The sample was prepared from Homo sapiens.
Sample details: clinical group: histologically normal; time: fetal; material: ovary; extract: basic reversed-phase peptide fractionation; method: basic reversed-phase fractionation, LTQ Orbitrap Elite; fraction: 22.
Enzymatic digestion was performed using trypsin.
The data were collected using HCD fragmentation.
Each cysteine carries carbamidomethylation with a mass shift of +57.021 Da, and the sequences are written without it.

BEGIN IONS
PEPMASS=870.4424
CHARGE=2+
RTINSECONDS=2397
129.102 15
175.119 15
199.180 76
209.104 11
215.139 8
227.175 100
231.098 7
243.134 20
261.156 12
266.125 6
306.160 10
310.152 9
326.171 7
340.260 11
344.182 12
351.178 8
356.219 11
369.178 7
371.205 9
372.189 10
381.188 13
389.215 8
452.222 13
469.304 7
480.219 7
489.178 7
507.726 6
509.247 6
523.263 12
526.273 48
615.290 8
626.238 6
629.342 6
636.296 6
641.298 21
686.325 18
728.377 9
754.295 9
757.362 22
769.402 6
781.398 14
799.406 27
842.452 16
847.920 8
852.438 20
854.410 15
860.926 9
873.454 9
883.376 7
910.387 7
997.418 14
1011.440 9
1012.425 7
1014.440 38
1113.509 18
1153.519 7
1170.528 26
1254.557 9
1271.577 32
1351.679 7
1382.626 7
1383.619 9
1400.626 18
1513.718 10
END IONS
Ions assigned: 129.102 [y1-18]; 199.180 [a2]; 215.139 [LE-28 internal]; 227.175 [b2]; 231.098 [ET internal]; 243.134 [LE internal]; 261.156 [y2]; 266.125 [HQ internal]; 326.171 [LET-18 internal]; 340.260 [b3]; 344.182 [LET internal]; 356.219 [LLE internal]; 371.205 [y3-18]; 372.189 [y3-17]; 389.215 [y3]; 469.304 [b4]; 480.219 [VDHQ internal]; 489.178 [CNVD internal]; 507.726 [y8^2+]; 509.247 [y4-17]; 526.273 [y4]; 636.296 [y11^2+]; 641.298 [y5]; 757.362 [y13^2+]; 854.410 [y7]; 997.418 [y8-17]; 1014.440 [y8]; 1113.509 [y9]; 1153.519 [y10-17]; 1170.528 [y10]; 1254.557 [y11-17]; 1271.577 [y11]; 1351.679 [b12]; 1382.626 [y12-18]; 1383.619 [y12-17]; 1400.626 [y12]; 1513.718 [y13]
Top hit: LLLETGVCNVDHQNK [very high, 99%]
Matched intensity: 69%; Neutral mass: 1738.870 Da; Residues the ladder does not order: N9-V10, N14-K15